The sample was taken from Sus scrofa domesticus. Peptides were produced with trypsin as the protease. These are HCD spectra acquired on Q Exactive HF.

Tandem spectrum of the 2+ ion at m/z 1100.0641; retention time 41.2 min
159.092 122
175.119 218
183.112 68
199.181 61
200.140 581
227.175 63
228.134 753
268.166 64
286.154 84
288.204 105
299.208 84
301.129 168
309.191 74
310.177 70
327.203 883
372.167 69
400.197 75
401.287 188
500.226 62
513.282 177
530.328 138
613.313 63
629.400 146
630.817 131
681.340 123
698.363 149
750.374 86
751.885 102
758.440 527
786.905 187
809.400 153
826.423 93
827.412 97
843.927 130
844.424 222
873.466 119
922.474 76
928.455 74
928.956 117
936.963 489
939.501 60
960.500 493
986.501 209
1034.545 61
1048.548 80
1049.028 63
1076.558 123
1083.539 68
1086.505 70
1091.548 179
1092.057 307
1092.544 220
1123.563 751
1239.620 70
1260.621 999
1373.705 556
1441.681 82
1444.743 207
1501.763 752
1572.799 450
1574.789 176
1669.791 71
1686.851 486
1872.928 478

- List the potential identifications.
  - NLVWNAGALHYSDEVEIIR | confident, 99%

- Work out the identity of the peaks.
  159.092 Imm-W | 175.119 y1 | 199.181 internal II-CO | 200.140 a2 | 227.175 internal II | 228.134 b2 | 286.154 internal VW | 288.204 y2 | 299.208 a3 | 301.129 internal WN | 309.191 b3-H2O | 310.177 b3-NH3 | 327.203 b3 | 372.167 internal WNA | 400.197 internal VWN | 401.287 y3 | 513.282 b4 | 530.328 y4 | 629.400 y5 | 630.817 y10²⁺ | 681.340 b6-NH3 | 698.363 b6 | 758.440 y6 | 786.905 y14²⁺ | 809.400 b8-NH3 | 826.423 b8 | 843.927 y15²⁺ | 844.424 y15²⁺+i | 873.466 y7 | 922.474 b9-NH3 | 928.455 y16-NH3²⁺ | 928.956 y16-NH3²⁺+i | 936.963 y16²⁺ | 939.501 b9 | 960.500 y8 | 986.501 y17²⁺ | 1076.558 b10 | 1091.548 precursor-NH3²⁺ | 1092.057 precursor-NH3²⁺+i | 1123.563 y9 | 1239.620 b11 | 1260.621 y10 | 1373.705 y11 | 1441.681 b13 | 1444.743 y12 | 1501.763 y13 | 1572.799 y14 | 1669.791 b15 | 1686.851 y15 | 1872.928 y16

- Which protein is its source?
  Collagen alpha-1(VI) chain (A0A480QX91), residues 83 to 101 (shared; other genes: 5).

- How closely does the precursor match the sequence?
  theoretical_mz=1100.0633; error=+0.7 ppm.

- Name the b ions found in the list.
  b2, b3, b4, b6, b8, b9, b10, b11, b13 and b15.

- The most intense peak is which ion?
  The m/z 1260.621 peak is y10, meaning the last 10 residues (HYSDEVEIIR), charge 1+.